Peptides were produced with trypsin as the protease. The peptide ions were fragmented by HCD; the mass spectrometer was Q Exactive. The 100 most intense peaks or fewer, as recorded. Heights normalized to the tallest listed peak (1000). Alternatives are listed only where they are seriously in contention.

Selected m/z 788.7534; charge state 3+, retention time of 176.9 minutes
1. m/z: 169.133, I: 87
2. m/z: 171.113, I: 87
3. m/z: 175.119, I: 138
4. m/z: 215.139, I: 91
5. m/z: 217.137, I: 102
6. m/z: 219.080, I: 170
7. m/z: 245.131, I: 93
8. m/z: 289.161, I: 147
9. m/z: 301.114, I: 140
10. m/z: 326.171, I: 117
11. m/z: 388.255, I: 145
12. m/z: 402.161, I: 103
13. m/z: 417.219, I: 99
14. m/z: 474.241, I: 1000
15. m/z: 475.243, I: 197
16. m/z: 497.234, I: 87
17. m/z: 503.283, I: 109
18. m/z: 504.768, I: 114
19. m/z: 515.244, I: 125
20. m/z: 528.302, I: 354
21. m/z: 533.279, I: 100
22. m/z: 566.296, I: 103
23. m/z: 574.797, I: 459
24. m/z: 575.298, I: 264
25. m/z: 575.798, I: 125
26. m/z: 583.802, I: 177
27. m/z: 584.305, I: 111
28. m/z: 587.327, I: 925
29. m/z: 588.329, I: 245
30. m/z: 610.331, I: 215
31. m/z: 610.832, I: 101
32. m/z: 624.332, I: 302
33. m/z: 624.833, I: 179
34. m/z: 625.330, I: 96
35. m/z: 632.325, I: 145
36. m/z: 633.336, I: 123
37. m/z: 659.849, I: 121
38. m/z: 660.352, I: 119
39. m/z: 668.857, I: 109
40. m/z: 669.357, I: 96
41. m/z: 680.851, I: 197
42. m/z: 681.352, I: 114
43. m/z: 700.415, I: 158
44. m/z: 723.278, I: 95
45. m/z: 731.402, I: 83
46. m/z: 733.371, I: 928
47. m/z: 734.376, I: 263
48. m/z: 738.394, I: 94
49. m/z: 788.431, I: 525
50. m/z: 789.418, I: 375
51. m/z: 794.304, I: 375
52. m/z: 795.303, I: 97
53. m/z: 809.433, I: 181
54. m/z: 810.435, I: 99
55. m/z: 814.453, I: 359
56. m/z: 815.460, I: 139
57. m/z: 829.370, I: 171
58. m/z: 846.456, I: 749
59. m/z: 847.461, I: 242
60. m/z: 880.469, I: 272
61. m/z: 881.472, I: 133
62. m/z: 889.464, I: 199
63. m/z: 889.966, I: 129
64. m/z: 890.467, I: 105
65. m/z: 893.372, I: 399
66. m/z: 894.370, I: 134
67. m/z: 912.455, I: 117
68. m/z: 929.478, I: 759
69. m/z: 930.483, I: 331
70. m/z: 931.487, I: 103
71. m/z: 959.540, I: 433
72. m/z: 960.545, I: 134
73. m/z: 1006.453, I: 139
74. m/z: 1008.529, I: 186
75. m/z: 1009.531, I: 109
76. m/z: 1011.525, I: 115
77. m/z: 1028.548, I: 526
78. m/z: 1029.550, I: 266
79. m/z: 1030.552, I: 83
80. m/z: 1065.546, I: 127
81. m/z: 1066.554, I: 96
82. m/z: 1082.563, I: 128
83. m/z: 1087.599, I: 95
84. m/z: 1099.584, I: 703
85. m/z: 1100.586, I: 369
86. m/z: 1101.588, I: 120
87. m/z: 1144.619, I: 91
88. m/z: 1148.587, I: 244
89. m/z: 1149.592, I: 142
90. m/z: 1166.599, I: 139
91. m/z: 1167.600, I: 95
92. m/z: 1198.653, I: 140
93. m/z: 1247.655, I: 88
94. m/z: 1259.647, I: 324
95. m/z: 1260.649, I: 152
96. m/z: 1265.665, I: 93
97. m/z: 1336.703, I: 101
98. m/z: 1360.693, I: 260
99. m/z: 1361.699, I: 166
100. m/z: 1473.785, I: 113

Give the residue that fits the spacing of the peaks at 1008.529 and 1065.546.
Here the gap is 57.017, a match for glycine (G) with its residue mass of 57.021.

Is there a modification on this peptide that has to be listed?
No, there is none to report.

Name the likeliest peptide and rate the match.
1. LMLAHTAAAQGTVAVDNILGQNR (confidence 99%)

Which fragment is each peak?
- 175.119: y1 +R
- 289.161: y2 +N
- 417.219: y3 +Q
- 474.241: y4 +G
- 587.327: y5 +L
- 700.415: y6 +I
- 814.453: y7 +N
- 929.478: y8 +D
- 1028.548: y9 +V
- 1099.584: y10 +A
- 1198.653: y11 +V
- 245.131: b2 +LM
- 738.394: b7
- 809.433: b8 +A
- 880.469: b9 +A
- 1008.529: b10 +Q
- 504.768: b10++
- 1065.546: b11 +G
- 533.279: b11++
- 1166.599: b12 +T
- 583.802: b12++
- 1265.665: b13 +V
- 1336.703: b14 +A
- 668.857: b14++
- 889.464: b18++
- 912.455: y8-NH3
- 1011.525: y9-NH3
- 1082.563: y10-NH3
- 1148.587: b12-H2O
- 574.797: b12-H2O++
- 1247.655: b13-H2O
- 624.332: b13-H2O++
- 659.849: b14-H2O++
- 217.137: a2
- 171.113: VA internal
- 475.243: y4 isotope
- 575.298: b12-H2O++ isotope
- 575.798: b12-H2O++ 2nd isotope
- 584.305: b12++ isotope
- 588.329: y5 isotope
- 624.833: b13-H2O++ isotope
- 625.330: b13-H2O++ 2nd isotope
- 660.352: b14-H2O++ isotope
- 669.357: b14++ isotope
- 810.435: b8 isotope
- 815.460: y7 isotope
- 881.472: b9 isotope
- 889.966: b18++ isotope
- 890.467: b18++ 2nd isotope
- 930.483: y8 isotope
- 931.487: y8 2nd isotope
- 1009.531: b10 isotope
- 1029.550: y9 isotope
- 1030.552: y9 2nd isotope
- 1066.554: b11 isotope
- 1100.586: y10 isotope
- 1101.588: y10 2nd isotope
- 1149.592: b12-H2O isotope
- 1167.600: b12 isotope

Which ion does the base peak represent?
Identity of m/z 474.241: y4 - the last 4 residues (GQNR), charge 1+.

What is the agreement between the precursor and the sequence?
Taking 788.7533 as the calculated m/z, the error equals +0.2 ppm.